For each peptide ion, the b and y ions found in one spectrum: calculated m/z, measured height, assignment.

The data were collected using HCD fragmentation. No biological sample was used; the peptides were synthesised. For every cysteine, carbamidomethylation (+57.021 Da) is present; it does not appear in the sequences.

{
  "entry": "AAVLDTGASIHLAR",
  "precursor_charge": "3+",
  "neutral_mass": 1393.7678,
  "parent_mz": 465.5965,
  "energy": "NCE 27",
  "peaks": [[143.081, 250, "b2"], [175.119, 50, "y1"], [242.150, 360, "b3"], [246.156, 90, "y2"], [248.653, 30, "y4++"], [348.711, 60, "y6++"], [355.234, 30, "b4"], [359.240, 100, "y3"], [384.230, 60, "y7++"], [412.741, 230, "y8++"], [463.264, 589, "y9++"], [496.299, 260, "y4"], [520.778, 999, "y10++"], [577.320, 899, "y11++"], [609.383, 110, "y5"], [626.854, 220, "y12++"], [662.373, 30, "y13++"], [696.415, 260, "y6"], [767.452, 90, "y7"], [824.474, 220, "y8"], [925.521, 120, "y9"], [1040.548, 130, "y10"], [1153.632, 10, "y11"]]
}

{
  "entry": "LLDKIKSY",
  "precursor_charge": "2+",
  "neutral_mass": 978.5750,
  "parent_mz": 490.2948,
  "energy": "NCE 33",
  "peaks": [[182.081, 450, "y1"], [227.175, 240, "b2"], [269.113, 240, "y2"], [319.697, 50, "y5++"], [342.202, 90, "b3"], [377.211, 150, "y6++"], [397.208, 410, "y3"], [399.758, 70, "b7++"], [433.753, 420, "y7++"], [470.297, 250, "b4"], [510.292, 210, "y4"], [583.381, 190, "b5"], [638.387, 280, "y5"], [711.476, 50, "b6"], [753.414, 999, "y6"], [798.508, 50, "b7"], [866.498, 320, "y7"]]
}

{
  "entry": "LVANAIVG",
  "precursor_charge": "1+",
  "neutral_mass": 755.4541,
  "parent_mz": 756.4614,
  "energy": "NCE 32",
  "peaks": [[175.108, 20, "y2"], [213.160, 300, "b2"], [284.197, 190, "b3"], [398.240, 290, "b4"], [469.277, 999, "b5"], [582.361, 170, "b6"], [681.429, 20, "b7"]]
}

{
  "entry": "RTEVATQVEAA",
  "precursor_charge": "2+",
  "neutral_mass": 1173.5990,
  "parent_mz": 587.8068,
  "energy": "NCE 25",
  "peaks": [[161.092, 509, "y2"], [290.135, 170, "y3"], [329.680, 80, "b6++"], [387.199, 50, "b3"], [389.203, 80, "y4"], [393.709, 320, "b7++"], [443.243, 919, "b8++"], [486.267, 140, "b4"], [507.764, 999, "b9++"], [517.262, 30, "y5"], [543.283, 310, "b10++"], [557.304, 300, "b5"], [658.352, 180, "b6"], [786.410, 979, "b7"], [885.479, 679, "b8"], [1014.521, 669, "b9"], [1085.559, 20, "b10"]]
}

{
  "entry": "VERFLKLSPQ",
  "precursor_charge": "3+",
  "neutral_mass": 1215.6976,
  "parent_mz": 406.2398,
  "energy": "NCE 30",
  "peaks": [[147.076, 250, "y1"], [229.118, 60, "b2"], [244.129, 420, "y2"], [331.161, 60, "y3"], [385.219, 80, "b3"], [387.237, 70, "b6++"], [416.750, 50, "y7++"], [443.779, 120, "b7++"], [487.295, 999, "b8++"], [494.801, 50, "y8++"], [532.288, 120, "b4"], [535.821, 110, "b9++"], [559.322, 340, "y9++"], [572.340, 50, "y5"], [645.372, 430, "b5"], [773.467, 200, "b6"], [973.583, 60, "b8"]]
}

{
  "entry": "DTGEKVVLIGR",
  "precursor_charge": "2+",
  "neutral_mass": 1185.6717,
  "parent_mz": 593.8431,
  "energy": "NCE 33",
  "peaks": [[175.119, 100, "y1"], [217.082, 130, "b2"], [232.140, 180, "y2"], [274.103, 60, "b3"], [345.224, 160, "y3"], [392.774, 150, "y7++"], [403.146, 130, "b4"], [457.295, 40, "y8++"], [458.309, 350, "y4"], [485.806, 220, "y9++"], [531.241, 40, "b5"], [536.330, 549, "y10++"], [557.377, 959, "y5"], [630.309, 190, "b6"], [656.445, 999, "y6"], [729.378, 60, "b7"], [784.540, 490, "y7"], [842.462, 40, "b8"], [913.583, 90, "y8"], [955.546, 20, "b9"], [970.604, 240, "y9"]]
}